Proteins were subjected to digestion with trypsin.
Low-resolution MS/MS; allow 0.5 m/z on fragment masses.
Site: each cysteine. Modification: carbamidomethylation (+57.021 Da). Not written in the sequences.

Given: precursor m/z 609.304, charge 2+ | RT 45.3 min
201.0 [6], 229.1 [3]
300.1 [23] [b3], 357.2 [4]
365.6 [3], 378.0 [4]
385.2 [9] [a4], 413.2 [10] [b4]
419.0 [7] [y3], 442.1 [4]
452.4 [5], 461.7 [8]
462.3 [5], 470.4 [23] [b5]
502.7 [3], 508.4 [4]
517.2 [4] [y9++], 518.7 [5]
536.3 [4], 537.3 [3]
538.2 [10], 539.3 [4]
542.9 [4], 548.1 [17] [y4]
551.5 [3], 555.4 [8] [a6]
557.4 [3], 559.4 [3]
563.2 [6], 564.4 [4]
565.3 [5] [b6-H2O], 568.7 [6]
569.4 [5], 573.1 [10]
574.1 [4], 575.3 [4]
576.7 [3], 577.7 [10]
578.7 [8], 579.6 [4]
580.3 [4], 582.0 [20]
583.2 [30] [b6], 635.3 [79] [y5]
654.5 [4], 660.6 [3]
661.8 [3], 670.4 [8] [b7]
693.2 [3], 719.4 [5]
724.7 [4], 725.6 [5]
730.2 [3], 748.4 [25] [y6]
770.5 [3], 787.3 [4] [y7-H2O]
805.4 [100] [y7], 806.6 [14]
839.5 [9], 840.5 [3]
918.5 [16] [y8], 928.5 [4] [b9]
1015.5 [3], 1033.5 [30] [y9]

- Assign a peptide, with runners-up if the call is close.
  AIDIGISEEDR
ID confidence: almost certain, 99%